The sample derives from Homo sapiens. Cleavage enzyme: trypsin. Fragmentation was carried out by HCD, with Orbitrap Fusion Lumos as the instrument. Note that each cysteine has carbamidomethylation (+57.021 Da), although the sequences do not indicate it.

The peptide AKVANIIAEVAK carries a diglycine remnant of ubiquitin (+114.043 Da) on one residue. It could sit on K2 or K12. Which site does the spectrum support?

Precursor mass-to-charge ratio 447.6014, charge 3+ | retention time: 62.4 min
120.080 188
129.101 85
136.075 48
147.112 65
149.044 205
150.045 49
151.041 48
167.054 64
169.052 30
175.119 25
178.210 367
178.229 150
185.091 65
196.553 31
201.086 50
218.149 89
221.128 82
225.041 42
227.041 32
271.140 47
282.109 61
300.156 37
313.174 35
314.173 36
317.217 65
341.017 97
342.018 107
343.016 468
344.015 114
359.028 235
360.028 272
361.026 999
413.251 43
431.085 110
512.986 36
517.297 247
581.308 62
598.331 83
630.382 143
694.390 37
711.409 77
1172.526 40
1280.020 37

The signal assigned to y2+ at 218.149, y5+ at 517.297 and y6+ at 630.382 is compatible with K2 and not with K12. So it is K2: AK[GG]VANIIAEVAK.

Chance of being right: 99%
Annotation:
147.11,y1+
218.15,y2+
317.22,y3+
517.30,y5+
630.38,y6+
413.25,b3+
598.33,b5+
711.41,b6+
129.10,y1-H2O+
581.31,b5-NH3+
694.39,b6-NH3+